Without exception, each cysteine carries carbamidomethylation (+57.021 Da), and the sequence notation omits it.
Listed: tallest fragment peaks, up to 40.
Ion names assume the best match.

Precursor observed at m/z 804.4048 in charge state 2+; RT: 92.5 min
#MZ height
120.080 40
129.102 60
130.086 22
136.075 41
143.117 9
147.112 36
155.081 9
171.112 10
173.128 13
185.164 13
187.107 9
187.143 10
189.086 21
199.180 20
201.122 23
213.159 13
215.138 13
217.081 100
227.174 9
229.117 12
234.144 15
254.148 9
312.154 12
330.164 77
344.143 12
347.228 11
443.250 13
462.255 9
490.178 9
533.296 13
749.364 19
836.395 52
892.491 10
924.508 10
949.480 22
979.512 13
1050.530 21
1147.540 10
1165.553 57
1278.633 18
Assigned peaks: 147.112 y(1) +K; 234.144 y(2) +S; 347.228 y(3) +I; 462.255 y(4) +D; 533.296 y(5) +A; 749.364 y(7) +SE; 836.395 y(8) +S; 949.480 y(9) +I; 1050.530 y(10) +T; 1165.553 y(11) +D; 1278.633 y(12) +I; 217.081 b(2) +SE; 330.164 b(3) +L; 443.250 b(4) +I; 129.102 y(1)-H2O; 130.086 y(1)-NH3; 1147.540 y(11)-H2O; 312.154 b(3)-H2O; 189.086 a(2); 173.128 int(IS-CO); 187.143 int(TI-CO); 199.180 int(LI-CO); 201.122 int(IS); 215.138 int(TI); 227.174 int(LI); 229.117 int(ID)
Suggested sequence: SELIDTISSEADISK
Reliability: very strong, 99%
Alternatives: none found
Calculated monoisotopic mass: 1606.7938 Da | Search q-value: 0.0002 | Residues the ladder does not order: S1-E2, S9-E10

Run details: Digest: trypsin. MS2 spectra: HCD, acquired on Q Exactive Plus.